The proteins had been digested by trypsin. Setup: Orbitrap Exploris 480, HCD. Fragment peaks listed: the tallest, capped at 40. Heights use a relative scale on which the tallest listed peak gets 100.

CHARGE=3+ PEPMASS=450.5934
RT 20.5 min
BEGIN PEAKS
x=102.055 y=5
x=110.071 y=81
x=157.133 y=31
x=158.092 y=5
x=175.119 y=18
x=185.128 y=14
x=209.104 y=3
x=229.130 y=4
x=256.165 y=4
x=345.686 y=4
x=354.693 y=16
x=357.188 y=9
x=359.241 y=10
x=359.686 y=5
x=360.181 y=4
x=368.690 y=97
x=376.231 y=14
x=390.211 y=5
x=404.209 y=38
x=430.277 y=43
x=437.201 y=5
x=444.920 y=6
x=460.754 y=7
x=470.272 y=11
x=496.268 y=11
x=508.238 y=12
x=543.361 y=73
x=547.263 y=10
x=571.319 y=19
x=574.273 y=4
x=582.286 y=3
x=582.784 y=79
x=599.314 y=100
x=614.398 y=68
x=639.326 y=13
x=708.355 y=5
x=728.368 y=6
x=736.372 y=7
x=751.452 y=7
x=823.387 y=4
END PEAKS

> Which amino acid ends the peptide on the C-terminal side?
It is arginine (R).

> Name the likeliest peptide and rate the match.
RAELEHALALAR (firm, 99%)

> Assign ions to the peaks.
102.055 (Imm-E); 110.071 (Imm-H); 158.092 (y1-NH3); 175.119 (y1); 209.104 (internal-HA); 229.130 (y2-NH3); 357.188 (b3); 359.241 (y3); 359.686 (b6-H2O++); 368.690 (b6++); 376.231 (y7++); 404.209 (b7++); 430.277 (y4); 444.920 (precursor-NH3+++); 460.754 (b8++); 470.272 (b4); 496.268 (b9++); 543.361 (y5); 571.319 (a5); 582.286 (b5-NH3); 599.314 (b5); 614.398 (y6); 736.372 (b6); 751.452 (y7)
Probably mixed in: ALANRDSLAMMR, charge 3, m/z 450.23; its peaks: 185.128 (b2); 256.165 (b3); 437.201 (y3); 508.238 (y4); 708.355 (y6); 728.368 (b7)